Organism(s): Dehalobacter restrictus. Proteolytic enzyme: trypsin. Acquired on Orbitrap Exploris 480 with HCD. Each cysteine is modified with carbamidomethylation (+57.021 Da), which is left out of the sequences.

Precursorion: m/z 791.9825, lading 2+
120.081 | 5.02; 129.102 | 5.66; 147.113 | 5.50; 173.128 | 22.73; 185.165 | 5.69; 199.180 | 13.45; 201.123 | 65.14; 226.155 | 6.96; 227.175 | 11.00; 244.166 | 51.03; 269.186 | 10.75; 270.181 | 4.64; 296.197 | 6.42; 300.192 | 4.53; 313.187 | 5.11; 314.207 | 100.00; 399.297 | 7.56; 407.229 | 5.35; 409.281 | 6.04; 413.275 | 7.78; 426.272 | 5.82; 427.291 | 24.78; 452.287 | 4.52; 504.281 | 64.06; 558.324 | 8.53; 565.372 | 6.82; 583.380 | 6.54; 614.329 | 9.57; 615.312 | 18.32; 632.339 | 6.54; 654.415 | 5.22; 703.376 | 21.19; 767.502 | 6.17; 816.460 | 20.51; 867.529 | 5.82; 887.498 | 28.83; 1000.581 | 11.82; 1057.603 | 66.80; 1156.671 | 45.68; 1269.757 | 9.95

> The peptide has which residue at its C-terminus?
Lysine, i.e. K.

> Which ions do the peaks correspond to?
147.11 y1 +K
244.17 y2 +P
407.23 y3 +Y
504.28 y4 +P
632.34 y5 +Q
703.38 y6 +A
816.46 y7 +L
887.50 y8 +A
1000.58 y9 +L
1057.60 y10 +G
1156.67 y11 +V
1269.76 y12 +I
201.12 b2 +SL
314.21 b3 +L
427.29 b4 +I
583.38 b6 +VG
767.50 b8 +LA
129.10 y1-H2O
226.16 y2-H2O
615.31 y5-NH3
296.20 b3-H2O
409.28 b4-H2O
565.37 b6-H2O
173.13 a2
399.30 a4
199.18 int(LL-CO)
227.18 int(LL)
270.18 int(IVG)
313.19 int(LAQ)

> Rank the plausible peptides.
SLLIVGLALAQPYPK
Certainty: 0.99
Alternative assignments: none in contention

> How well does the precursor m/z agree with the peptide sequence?
With a calculated m/z of 791.9820, the error comes to +0.7 ppm.

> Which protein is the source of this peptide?
Chromosome segregation protein ParM (GQ588_07230, A0A857DGK6), residues 107 to 121.